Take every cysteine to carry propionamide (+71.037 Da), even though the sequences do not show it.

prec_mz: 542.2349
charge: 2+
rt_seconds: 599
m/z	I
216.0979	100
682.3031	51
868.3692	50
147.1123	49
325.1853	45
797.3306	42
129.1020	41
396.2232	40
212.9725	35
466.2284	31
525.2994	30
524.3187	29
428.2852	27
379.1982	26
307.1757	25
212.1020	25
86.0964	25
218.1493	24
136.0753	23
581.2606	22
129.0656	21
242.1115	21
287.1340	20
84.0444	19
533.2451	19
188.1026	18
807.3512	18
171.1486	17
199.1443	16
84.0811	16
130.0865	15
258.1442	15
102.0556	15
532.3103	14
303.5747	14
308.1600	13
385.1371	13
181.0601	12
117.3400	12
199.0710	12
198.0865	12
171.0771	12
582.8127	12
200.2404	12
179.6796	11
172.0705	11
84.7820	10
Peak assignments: 84.08 -> imm. K-NH3 | 129.10 -> y1-H2O | 130.09 -> y1-NH3 | 147.11 -> y1 | 188.10 -> a2 | 198.09 -> b2-H2O | 199.07 -> b2-NH3 | 216.10 -> b2 | 287.13 -> b3 | 385.14 -> b4-NH3 | 466.23 -> y4 | 581.26 -> y5 | 682.30 -> y6 | 797.33 -> y7 | 868.37 -> y8
Suggested sequence: TNADTDGM(+31.99)VK
Conf.: 0.85
Mods: dioxidation on M8 | Calculated monoisotopic mass: 1082.4550 Da | Precursor error: +0.2 ppm | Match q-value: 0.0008 | Protein: Dihydrolipoyl dehydrogenase, mitochondrial (DLD, F1N206) | Organism: Bos taurus | Stretches of unproven order: T1-N2, G7-V9

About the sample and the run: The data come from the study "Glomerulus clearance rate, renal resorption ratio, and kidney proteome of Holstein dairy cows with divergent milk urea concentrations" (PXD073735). The specimen is from Bos taurus. The sample: strain: German Holstein; material: kidney cortex and medulla; medium: total mixed ration, 15% crude protein. Protease for the digest: trypsin. Mass spectrometer: Q Exactive HF.